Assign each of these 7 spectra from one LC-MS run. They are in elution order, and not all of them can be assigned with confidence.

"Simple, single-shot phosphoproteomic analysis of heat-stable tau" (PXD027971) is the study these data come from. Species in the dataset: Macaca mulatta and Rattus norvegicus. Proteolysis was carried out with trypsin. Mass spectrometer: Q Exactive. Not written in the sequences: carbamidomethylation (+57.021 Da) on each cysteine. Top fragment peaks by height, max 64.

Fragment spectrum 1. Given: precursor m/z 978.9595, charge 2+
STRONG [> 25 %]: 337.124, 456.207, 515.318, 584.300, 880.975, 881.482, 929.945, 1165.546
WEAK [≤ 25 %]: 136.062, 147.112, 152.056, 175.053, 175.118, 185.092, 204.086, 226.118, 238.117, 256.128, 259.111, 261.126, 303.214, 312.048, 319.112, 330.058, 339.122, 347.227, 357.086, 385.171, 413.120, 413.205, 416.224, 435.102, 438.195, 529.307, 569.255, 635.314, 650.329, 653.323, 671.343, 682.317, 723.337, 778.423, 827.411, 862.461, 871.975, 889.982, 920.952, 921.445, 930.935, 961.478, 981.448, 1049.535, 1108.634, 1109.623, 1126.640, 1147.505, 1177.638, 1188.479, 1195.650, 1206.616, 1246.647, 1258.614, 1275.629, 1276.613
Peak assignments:
147.112  y1
347.227  y3
515.318  y5
682.317  y6
1206.616  y11
185.092  b2
256.128  b3
385.171  b4
456.207  b5
584.300  b6
1147.505  b11
1108.634  y11-H3PO4
1275.629  y12-H3PO4
238.117  b3-H2O
438.195  b5-H2O
653.323  b7-H3PO4
1049.535  b11-H3PO4
Peptide candidates:
1. SPAEAKS(ph)PAEVKS(ph)PATVK (0.99)
Modified residues: phosphorylation on S7 and phosphorylation on S13
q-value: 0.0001
Organism: Rattus norvegicus

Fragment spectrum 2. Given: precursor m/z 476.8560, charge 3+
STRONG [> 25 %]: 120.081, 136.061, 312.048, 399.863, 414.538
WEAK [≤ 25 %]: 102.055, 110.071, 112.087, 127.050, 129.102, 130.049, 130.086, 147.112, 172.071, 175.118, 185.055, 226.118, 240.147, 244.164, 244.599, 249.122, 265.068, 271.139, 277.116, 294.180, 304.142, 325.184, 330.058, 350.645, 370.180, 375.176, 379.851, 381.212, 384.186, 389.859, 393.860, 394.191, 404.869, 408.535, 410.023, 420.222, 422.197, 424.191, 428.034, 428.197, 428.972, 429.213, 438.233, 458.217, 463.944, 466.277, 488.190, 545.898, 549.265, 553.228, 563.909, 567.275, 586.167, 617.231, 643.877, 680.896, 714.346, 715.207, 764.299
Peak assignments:
147.112  y1
294.180  y2
381.212  y3
438.233  y4
567.275  y5
714.346  y6
422.197  y7^2
304.142  b2
586.167  b4
715.207  b5
129.102  y1-H2O
130.086  y1-NH3
420.222  y4-H2O
549.265  y5-H2O
240.147  b2-CH4SO
488.190  b4-H3PO4
244.599  b4-H3PO4^2
617.231  b5-H3PO4
764.299  b6-H3PO4
102.055  immonium E
112.087  immonium R-NH3
120.081  immonium F
Peptide candidates:
1. RM(ox)S(ph)DEFEGSFK (0.99)
Modified residues: oxidation on M2 and phosphorylation on S3
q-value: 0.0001
Organism: Rattus norvegicus

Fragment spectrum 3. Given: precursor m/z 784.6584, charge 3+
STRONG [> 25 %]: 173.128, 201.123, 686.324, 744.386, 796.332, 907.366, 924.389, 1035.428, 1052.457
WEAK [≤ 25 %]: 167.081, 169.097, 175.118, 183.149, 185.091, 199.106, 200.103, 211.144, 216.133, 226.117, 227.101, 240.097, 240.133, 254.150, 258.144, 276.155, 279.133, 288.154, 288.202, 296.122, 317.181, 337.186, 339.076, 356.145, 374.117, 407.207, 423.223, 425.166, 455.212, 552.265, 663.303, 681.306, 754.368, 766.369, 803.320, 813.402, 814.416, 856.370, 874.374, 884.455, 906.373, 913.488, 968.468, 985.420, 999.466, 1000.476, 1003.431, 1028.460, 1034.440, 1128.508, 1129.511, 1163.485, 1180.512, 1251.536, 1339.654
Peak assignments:
276.155  y2
423.223  y3
552.265  y4
681.306  y5
796.332  y6
924.389  y7
1052.457  y8
1180.512  y9
1251.536  y10
201.123  b2
288.154  b3
258.144  y2-H2O
663.303  y5-H2O
906.373  y7-H2O
907.366  y7-NH3
1034.440  y8-H2O
1035.428  y8-NH3
1163.485  y9-NH3
1003.431  b10-H3PO4
173.128  a2
199.106  int. PE-CO
200.103  int. AQ
227.101  int. PE
356.145  int. PEE
374.117  int. DEE
Peptide candidates:
1. SLSSGFS(ph)PEEAQQQDEEFEK (0.85)
2. SLSS(ph)GFSPEEAQQQDEEFEK (0.10)
These differ only in where the modification sits.
Modified residues: phosphorylation on S7
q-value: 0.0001
Organism: Rattus norvegicus

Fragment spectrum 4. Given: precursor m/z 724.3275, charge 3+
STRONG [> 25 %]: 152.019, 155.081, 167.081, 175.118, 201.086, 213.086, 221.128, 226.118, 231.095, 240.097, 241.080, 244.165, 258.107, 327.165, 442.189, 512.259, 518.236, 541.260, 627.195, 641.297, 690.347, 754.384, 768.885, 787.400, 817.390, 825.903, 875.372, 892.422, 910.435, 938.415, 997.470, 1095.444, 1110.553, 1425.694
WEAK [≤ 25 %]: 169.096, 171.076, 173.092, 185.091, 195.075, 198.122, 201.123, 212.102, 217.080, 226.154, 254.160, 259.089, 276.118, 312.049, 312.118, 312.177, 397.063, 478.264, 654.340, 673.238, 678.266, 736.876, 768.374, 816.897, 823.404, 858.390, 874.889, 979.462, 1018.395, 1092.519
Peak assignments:
175.118  y1
312.177  y2
512.259  y4
641.297  y5
754.384  y6
1095.444  y9
874.889  y15^2
276.118  b3
823.404  y7-H3PO4
910.435  y8-H3PO4
997.470  y9-H3PO4
1110.553  y10-H3PO4
1425.694  y13-H3PO4
825.903  y15-H3PO4^2
258.107  b3-H2O
327.165  int. PQT
442.189  int. PQTD
541.260  int. PQTDV
654.340  int. PQTDVL
Peptide candidates:
1. SSTFPQTDVLSSS(ph)LEAEHR (0.85)
2. SSTFPQTDVLSS(ph)SLEAEHR (0.10)
These differ only in where the modification sits.
Modified residues: phosphorylation on S13

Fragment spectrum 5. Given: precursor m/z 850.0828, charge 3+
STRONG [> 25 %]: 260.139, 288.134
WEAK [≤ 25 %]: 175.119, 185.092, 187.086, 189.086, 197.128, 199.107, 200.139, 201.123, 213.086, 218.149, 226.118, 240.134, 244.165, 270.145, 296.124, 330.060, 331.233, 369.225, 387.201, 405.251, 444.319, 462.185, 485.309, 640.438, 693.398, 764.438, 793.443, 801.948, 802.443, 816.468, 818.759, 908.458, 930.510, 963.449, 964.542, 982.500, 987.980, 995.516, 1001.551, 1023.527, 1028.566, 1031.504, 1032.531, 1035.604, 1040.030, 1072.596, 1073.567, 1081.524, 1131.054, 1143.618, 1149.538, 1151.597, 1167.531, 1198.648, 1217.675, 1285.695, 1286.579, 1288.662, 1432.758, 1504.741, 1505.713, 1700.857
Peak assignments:
218.149  y2
331.233  y3
444.319  y4
640.438  y6
995.516  y9
1151.597  y11
1288.662  y12
1504.741  y14
1700.857  y16
1081.524  y21^2
1131.054  y22^2
288.134  b2
387.201  b3
200.139  y2-H2O
201.123  y2-NH3
801.948  y16-H3PO4^2
1032.531  y21-H3PO4^2
260.139  a2
185.092  int. DP-CO
189.086  int. TS
197.128  int. PV
213.086  int. DP
802.443  y16-H3PO4^2 isotope
Peptide candidates:
1. TWVTSSADPVSEHGVSTS(ph)PVLLAK (0.55)
2. TWVTSSADPVSEHGVS(ph)TSPVLLAK (0.35)
3. TWVTSSADPVSEHGVST(ph)SPVLLAK (0.10)
These differ only in where the modification sits.
Organism: Rattus norvegicus

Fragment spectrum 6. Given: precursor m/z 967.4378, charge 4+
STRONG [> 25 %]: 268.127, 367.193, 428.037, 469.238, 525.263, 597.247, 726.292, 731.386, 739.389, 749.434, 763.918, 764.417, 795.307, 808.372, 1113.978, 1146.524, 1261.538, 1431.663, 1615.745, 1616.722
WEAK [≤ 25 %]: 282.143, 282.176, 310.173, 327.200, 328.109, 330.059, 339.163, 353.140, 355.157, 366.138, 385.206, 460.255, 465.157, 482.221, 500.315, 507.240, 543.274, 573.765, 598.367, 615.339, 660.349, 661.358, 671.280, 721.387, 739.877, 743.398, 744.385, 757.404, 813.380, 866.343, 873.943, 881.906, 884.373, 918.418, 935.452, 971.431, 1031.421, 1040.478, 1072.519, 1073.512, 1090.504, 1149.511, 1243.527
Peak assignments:
500.315  y5
615.339  y6
744.385  y7
1146.524  y11
573.765  y11^2
1261.538  y12
1431.663  y14
1615.745  y16
808.372  y16^2
881.906  y17^2
1113.978  y21^2
1149.511  y22^2
757.404  b8
1243.527  y12-H2O
739.389  b8-H2O
282.143  int. PPS
385.206  int. PTSV
465.157  int. FSDD
482.221  int. PPSAE
543.274  int. PTSVSA
597.247  int. PPSAED
Peptide candidates:
1. TLPTSVSAPPSAEDESAFSDDFPSGLDGESEEDGAKPK (0.90)
Modified residues: none
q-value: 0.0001

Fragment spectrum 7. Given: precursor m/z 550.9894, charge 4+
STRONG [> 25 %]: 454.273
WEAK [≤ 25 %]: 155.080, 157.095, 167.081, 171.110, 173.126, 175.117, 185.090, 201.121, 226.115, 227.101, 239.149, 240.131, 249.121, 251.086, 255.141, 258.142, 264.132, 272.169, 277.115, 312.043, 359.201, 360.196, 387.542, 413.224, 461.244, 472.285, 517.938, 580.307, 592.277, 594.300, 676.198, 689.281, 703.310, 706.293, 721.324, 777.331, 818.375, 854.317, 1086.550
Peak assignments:
175.117  y1
360.196  y3
461.244  y4
592.277  y5
721.324  y6
818.375  y7
185.090  b2
703.310  y6-H2O
167.081  b2-H2O
157.095  a2
Peptide candidates:
1. SPFEIIS(ph)PPAS(ph)PPEMTGQR (0.75)
2. S(ph)PFEIISPPAS(ph)PPEMTGQR (0.10)
3. S(ph)PFEIIS(ph)PPASPPEMTGQR (0.05)
These differ only in where the modification sits.